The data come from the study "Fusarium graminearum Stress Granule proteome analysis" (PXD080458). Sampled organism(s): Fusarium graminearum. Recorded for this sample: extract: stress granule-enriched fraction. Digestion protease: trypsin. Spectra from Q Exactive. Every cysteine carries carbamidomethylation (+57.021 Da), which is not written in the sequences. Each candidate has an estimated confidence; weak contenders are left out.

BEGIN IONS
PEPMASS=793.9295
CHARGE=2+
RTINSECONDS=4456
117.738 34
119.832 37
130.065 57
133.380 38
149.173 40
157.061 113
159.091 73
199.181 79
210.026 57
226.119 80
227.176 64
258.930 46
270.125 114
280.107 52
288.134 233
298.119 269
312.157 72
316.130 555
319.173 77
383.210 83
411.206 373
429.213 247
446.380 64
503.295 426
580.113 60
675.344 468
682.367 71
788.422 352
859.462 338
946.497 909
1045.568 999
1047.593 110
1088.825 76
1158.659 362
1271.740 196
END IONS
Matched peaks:
| m/z | ion |
|---|---|
| 319.173 | y3 |
| 503.295 | y5 |
| 675.344 | y7 |
| 788.422 | y8 |
| 859.462 | y9 |
| 946.497 | y10 |
| 1045.568 | y11 |
| 1158.659 | y12 |
| 1271.740 | y13 |
| 316.130 | b2 |
| 429.213 | b3 |
| 298.119 | b2-H2O |
| 411.206 | b3-H2O |
| 288.134 | a2 |
| 199.181 | internal-LI-CO |
| 227.176 | internal-LI |
| 159.091 | imm. W |
Best candidate: EWLIVSALGDALSGR (99%)
Formula: C71H115N19O22; Error: -1.2 ppm; Protein match: Uncharacterized protein (FUG_LOCUS323951, A0A2H3G3C3); Protein positions: 238-252; Precursor neutral mass: 1585.844 Da; Order taken from the database: E1-W2, G9-D10, A11-L12, S13-R15